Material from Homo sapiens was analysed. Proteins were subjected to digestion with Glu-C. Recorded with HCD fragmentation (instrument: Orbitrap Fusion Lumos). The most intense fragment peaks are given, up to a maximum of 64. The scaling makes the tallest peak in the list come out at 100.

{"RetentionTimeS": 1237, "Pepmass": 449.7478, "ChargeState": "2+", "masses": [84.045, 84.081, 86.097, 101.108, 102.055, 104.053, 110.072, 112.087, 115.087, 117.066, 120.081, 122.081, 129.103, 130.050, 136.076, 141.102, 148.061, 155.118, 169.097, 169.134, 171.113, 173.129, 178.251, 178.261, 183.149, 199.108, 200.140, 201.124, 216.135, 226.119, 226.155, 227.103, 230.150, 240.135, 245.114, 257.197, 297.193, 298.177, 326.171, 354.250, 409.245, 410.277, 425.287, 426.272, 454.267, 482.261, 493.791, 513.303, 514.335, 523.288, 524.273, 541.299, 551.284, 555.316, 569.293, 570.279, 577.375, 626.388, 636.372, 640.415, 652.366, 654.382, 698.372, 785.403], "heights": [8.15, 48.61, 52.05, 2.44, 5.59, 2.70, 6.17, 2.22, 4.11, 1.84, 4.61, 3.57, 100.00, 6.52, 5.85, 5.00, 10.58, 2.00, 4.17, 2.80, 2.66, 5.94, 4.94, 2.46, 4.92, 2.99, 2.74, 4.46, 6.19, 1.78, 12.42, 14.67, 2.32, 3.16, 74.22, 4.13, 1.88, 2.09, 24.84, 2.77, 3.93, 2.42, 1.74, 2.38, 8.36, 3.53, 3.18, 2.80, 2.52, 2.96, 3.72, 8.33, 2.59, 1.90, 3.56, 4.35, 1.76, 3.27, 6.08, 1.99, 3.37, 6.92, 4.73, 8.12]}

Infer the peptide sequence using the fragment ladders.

The precursor has m/z 449.7478 and charge 2+, which gives a neutral mass of 897.481 Da.

y ladder, starting at 19.018 for water plus a proton, read from the C-terminus:
y1 148.061: +129.043 = E
y2 245.114: +97.053 = P
y 570.279: +325.165 = a stretch that the mass alone does not identify
y 698.372: +128.093 = K
y 785.403: +87.031 = S
End of the y ladder to MH+: 113.09 = L/I

b series | from N-terminus | start H+ (1.007):
b2 201.124: +200.117 = possibly L/I + S, or T + V
b4 426.272: +225.148 = possibly K + P
b5 555.316: +129.044 = E
b6 654.382: +99.066 = V
Between the last b ion and the whole peptide (MH+ - H2O): 226.10 = possibly E + P

The complement of y 570.279 lies 97.06 from b 426.272: P

The assignment is ISKPEVPE, and calculation gives its mass as 897.481 Da. These steps cannot tell L from I.

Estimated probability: 99%
Ion assignments: 148.061 = y1, 245.114 = y2, 570.279 = y5, 698.372 = y6, 785.403 = y7, 201.124 = b2, 426.272 = b4, 555.316 = b5, 654.382 = b6, 130.050 = y1-H2O, 227.103 = y2-H2O, 326.171 = y3-H2O, 409.245 = b4-NH3, 636.372 = b6-H2O, 173.129 = a2, 626.388 = a6, 216.135 = internal SK, 226.155 = internal KP, 454.267 = internal KPEV, 84.045 = imm E-H2O, 84.081 = imm K-NH3, 86.097 = imm L/I, 101.108 = imm K, 102.055 = imm E